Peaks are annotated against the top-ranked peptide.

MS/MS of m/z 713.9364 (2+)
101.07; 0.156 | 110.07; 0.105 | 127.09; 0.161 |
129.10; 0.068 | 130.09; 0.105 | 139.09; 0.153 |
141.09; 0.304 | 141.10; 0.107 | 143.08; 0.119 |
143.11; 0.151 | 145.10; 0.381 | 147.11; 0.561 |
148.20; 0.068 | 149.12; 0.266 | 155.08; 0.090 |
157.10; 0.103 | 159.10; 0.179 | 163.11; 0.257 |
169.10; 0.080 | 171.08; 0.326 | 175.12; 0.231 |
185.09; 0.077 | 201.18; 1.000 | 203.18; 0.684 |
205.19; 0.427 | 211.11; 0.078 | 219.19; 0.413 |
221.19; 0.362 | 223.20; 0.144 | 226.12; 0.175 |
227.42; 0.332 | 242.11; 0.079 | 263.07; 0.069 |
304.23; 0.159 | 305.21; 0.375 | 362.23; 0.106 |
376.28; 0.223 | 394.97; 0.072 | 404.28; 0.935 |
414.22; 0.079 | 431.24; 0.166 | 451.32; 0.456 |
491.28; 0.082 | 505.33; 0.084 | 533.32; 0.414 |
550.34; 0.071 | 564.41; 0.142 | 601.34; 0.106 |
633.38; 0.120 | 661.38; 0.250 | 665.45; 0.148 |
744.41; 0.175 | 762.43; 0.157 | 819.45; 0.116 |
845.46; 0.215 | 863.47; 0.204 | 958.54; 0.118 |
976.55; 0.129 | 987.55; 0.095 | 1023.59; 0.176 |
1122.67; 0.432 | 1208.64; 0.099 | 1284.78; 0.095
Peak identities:
y1 +K[+304.2054]: 451.32
y2 +L: 564.41
y3 +T: 665.45
y6 +EQT: 1023.59
b1 +[+304.2054]-V: 404.28
b2 +E: 533.32
b3 +Q: 661.38
b4 +T: 762.43
b5 +T: 863.47
b6 +L: 976.55
b4-H2O: 744.41
b5-H2O: 845.46
b6-H2O: 958.54
a1: 376.28
a2: 505.33
a3: 633.38
Imm-Q: 101.07
tag ion: 305.21
Matches:
1) [+304.2054]-VEQTTLK[+304.2054], strong, 95%
Mods: an iTRAQ 8-plex tag on the N-terminus and an iTRAQ 8-plex tag on K7 | Chemical formula: C49[13C]14H111N15[15N]2O19 | Theoretical neutral mass: 1425.8653 Da | Explained intensity: 32% | Backbone bonds with an ion: 6 of 6 | Source protein: TBC1 domain family member 13 (TBC1D13, A0A8C2SKU5) | Position in protein: 162-168 | Measured neutral mass: 1425.858 Da

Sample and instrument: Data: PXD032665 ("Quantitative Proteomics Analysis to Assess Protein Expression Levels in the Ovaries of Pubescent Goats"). Sample from Capra hircus. Sample details: strain: Anhui white goat; material: ovary; itraq mix: prepubertal and pubertal ovaries. For digestion, trypsin was used. The experiment used Q Exactive HF as its mass spectrometer.